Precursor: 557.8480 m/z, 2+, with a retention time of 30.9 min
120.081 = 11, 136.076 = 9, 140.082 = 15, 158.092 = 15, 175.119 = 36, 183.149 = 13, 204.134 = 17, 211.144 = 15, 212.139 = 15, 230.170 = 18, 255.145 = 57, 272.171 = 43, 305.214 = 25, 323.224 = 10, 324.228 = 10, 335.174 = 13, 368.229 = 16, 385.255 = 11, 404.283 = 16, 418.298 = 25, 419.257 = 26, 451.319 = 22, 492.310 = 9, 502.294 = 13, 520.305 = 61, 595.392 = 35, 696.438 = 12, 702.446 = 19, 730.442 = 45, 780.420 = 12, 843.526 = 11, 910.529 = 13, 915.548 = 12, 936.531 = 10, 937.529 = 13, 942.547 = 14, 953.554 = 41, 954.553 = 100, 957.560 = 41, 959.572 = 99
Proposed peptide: [TMTpro]-NTPILPR
Reliability: very high
Close rivals: none
Calculated monoisotopic mass: 1113.6831 Da
Precursor error: -1.5 ppm
Explained intensity: 45%
Bond coverage: 5 of 6
Stretches of unproven order: P3-I4
Peak labels:
ion	m/z
y1-NH3	158.092
y1	175.119
y2-NH3	255.145
y2	272.171
intact tag	305.214
internal-PIL	324.228
y3-NH3	368.229
y3	385.255
b1	419.257
a2	492.310
b2-H2O	502.294
b2	520.305
y5	595.392
y6	696.438
a4	702.446
b4	730.442
b5	843.526

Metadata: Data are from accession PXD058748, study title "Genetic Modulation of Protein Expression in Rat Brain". The specimen is from Rattus norvegicus. Sample conditions: material: whole brain. Proteins were subjected to digestion with trypsin. Tandem mass spectra were obtained on Orbitrap Fusion by means of HCD fragmentation.